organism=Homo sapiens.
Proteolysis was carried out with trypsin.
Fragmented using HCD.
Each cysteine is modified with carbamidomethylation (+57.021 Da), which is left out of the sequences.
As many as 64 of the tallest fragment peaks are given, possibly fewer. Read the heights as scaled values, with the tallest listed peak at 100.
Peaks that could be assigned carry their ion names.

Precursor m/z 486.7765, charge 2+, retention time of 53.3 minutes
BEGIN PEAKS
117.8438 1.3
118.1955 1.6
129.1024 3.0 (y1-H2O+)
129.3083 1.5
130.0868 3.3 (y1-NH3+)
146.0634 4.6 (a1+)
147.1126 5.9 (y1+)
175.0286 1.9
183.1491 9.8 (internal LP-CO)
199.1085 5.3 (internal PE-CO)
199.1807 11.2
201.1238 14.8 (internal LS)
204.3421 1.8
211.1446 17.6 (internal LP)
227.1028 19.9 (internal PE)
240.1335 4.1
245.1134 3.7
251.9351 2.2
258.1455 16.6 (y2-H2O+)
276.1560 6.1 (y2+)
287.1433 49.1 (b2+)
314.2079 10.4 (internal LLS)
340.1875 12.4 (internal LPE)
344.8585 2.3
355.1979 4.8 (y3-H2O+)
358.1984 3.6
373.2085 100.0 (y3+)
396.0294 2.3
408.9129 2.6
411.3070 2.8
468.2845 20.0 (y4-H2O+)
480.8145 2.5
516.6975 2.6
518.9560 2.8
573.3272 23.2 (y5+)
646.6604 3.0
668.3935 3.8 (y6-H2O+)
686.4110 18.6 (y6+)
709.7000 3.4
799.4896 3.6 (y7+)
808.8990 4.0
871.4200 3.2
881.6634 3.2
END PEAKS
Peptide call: (ac)-MLLSLPEK
Match confidence: 99%
Elemental formula: C44H77N9O13S
Calculated monoisotopic mass: 971.5362 Da
Precursor mass error: +2.4 ppm
Backbone bonds with an ion: 6 of 7
Protein match: Cell cycle and apoptosis regulator protein 2 (CCAR2, Q8N163)
Location: 559-566
Taxon: Homo sapiens
Precursor neutral mass: 971.538 Da